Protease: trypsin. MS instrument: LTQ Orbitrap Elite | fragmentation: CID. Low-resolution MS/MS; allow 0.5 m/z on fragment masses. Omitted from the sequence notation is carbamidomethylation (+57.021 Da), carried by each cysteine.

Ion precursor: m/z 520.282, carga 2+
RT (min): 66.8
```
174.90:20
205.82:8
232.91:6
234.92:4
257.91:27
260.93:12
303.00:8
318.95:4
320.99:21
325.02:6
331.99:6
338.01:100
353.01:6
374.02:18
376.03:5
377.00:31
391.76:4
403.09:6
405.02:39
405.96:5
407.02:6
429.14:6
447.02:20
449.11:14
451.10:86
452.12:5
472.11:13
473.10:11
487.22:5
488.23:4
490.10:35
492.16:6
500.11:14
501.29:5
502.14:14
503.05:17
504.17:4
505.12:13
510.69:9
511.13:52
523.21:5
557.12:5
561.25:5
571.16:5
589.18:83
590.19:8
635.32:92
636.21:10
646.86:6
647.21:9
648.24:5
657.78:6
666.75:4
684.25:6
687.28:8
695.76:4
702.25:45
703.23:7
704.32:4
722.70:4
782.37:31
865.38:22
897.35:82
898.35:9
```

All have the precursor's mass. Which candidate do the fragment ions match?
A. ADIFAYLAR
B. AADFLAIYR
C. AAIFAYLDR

Answer: B
Matched ions (b and y): 3 for A, 13 for B and 6 for C.

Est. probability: 99%
Annotation: 174.90 y1+, 338.01 y2+, 451.10 y3+, 635.32 y5+, 782.37 y6+, 391.76 y6++, 897.35 y7+, 449.11 y7++, 257.91 b3+, 405.02 b4+, 589.18 b6+, 702.25 b7+, 865.38 b8+, 320.99 y2-NH3+, 505.12 y4-NH3+, 500.11 b5-H2O+, 571.16 b6-H2O+, 684.25 b7-H2O+, 511.13 parent-H2O++, 405.96 b4+ iso1, 452.12 y3+ iso1, 501.29 b5-H2O+ iso1, 590.19 b6+ iso1, 636.21 y5+ iso1, 703.23 b7+ iso1, 898.35 y7+ iso1